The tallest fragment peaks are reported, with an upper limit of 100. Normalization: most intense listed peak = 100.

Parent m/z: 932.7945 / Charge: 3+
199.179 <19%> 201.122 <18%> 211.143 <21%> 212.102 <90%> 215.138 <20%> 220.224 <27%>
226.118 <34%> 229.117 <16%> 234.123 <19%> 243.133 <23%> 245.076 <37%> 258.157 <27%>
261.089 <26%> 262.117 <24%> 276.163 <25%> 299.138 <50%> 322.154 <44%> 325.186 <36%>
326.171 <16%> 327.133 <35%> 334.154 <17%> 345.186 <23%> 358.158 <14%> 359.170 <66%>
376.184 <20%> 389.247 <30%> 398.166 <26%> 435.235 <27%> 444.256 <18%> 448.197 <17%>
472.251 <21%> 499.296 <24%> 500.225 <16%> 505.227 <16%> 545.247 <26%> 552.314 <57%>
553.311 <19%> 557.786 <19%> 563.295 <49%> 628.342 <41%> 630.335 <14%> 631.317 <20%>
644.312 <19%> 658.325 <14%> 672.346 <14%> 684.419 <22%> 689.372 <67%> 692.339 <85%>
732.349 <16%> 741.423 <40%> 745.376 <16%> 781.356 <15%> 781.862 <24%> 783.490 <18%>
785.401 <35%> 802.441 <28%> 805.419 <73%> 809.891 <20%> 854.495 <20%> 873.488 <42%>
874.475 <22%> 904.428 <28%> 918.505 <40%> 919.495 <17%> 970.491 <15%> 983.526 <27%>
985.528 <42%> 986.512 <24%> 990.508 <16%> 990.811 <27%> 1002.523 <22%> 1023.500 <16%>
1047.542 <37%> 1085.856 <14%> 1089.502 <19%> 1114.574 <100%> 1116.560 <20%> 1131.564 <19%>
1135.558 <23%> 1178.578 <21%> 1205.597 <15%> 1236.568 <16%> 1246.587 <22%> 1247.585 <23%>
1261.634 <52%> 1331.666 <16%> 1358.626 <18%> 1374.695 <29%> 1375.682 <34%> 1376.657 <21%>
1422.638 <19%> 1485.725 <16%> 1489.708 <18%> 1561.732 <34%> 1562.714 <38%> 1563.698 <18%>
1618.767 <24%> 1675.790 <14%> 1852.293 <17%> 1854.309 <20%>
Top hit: AEVSRIESLEFLDEMELLEQLM(+15.99)R
Conf.: 99%
Chemical formula: C120H198N30O42S2
Precursor error: -3.7 ppm
Intensity explained: 33%
Bonds covered: 15 of 22
Organism: Homo sapiens
Observed mass: 2795.362 Da
Residues the ladder does not order: A1-S4, R5-E7, S8-L9, M22-R23
Peak labels: 322.154 y2, 435.235 y3, 563.295 y4, 692.339 y5, 805.419 y6, 918.505 y7, 1047.542 y8, 1178.578 y9, 1422.638 y11, 1205.597 y19^2, 785.401 b7, 985.528 b9, 1114.574 b10, 557.786 b10^2, 1261.634 b11, 631.317 b11^2, 1374.695 b12, 745.376 b13^2, 1618.767 b14, 809.891 b14^2, 499.296 y4-64, 741.423 y6-64, 358.158 LDE internal, 376.184 FLD internal, 472.251 EVSR internal, 505.227 EFLD internal

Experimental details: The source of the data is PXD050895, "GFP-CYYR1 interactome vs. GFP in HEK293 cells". Source species: Homo sapiens. The digesting enzyme was trypsin. Spectra were acquired by HCD fragmentation; the instrument was Q Exactive HF-X.